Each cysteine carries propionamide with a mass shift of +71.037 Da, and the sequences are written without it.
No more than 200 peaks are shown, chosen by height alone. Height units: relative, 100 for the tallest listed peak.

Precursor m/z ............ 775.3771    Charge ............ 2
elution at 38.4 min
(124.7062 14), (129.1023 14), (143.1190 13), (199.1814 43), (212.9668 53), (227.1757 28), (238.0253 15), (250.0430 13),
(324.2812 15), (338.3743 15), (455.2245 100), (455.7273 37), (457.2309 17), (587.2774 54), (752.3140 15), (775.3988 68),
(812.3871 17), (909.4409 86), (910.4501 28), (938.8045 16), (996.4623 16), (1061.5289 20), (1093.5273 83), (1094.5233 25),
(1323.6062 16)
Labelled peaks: 455.2245 [y8²⁺], 909.4409 [y8], 1093.5273 [y10], 587.2774 [y5], 199.1814 [a2], 455.7273 [y8²⁺ iso1], 227.1757 [b2], 910.4501 [y8 iso1], 1094.5233 [y10 iso1], 457.2309 [b4], 812.3871 [y7], 996.4623 [y9]
Proposed sequence: ILDDPSPPQPGEER [90%]
Mods: none; Calculated mass: 1548.7420 Da; Error: -1.5 ppm; Matched intensity: 65%; Bond coverage: 6 of 13; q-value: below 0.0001; From protein: Carnitine O-palmitoyltransferase 1, muscle isoform (CPT1B, Q58DK1); Residues: 366-379; Species: Bos taurus; Order taken from the database: P8-Q9, P10-R14

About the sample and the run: The sample derives from Bos taurus. Experimental condition: strain: German Holstein; material: kidney cortex and medulla; medium: total mixed ration, 15% crude protein. Digestion: trypsin. The measurements were made on Q Exactive HF.